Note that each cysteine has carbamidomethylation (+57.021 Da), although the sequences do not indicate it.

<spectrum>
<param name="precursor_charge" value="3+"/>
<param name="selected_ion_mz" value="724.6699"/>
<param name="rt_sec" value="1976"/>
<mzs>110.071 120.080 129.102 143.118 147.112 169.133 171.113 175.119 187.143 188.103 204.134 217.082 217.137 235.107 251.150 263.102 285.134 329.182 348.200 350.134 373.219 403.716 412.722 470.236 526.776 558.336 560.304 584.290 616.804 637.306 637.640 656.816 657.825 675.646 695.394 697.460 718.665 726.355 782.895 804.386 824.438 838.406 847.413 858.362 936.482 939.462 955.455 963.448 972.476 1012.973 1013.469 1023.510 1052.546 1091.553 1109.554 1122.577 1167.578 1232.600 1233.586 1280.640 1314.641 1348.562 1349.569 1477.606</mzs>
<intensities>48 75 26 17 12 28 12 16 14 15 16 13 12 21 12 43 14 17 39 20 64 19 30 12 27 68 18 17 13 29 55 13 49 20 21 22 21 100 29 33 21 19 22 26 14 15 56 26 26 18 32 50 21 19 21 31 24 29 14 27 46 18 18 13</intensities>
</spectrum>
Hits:
  FDSEELHFDIDEHGKPTR (confident)
Chemical formula: C95H138N26O33
Mass error: -1.9 ppm
Intensity explained: 70%
Cleavages seen: 15 of 17
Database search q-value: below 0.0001
Taxon: Prevotella intermedia
Precursor neutral mass: 2170.988 Da
Stretches of unproven order: G14-K15, P16-T17
Matched peaks:
110.071 imm. H
120.080 imm. F
175.119 y1
217.082 SE internal
235.107 a2
251.150 LH internal
263.102 b2
285.134 HF internal
348.200 y6++
350.134 b3
373.219 y3
403.716 y7-H2O++
412.722 y7++
470.236 y8++
526.776 y9++
558.336 y5
584.290 y10++
637.306 y16+++
637.640 y16+++ isotope
657.825 y11++
675.646 y17+++
695.394 y6
718.665 precursor-H2O+++
726.355 y12++
782.895 y13++
824.438 y7
838.406 y14-H2O++
847.413 y14++
858.362 b7
939.462 y8
955.455 y16++
1012.973 y17++
1013.469 y17++ isotope
1052.546 y9
1167.578 y10
1314.641 y11
1348.562 b11
1349.569 b11 isotope
1477.606 b12

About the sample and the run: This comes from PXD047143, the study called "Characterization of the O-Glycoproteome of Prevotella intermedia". This sample is of Prevotella intermedia ATCC 25611 = DSM 20706 origin. The sample: strain: ATCC 25611. Protein digestion was performed with trypsin. The instrument in this experiment was Orbitrap Fusion Lumos.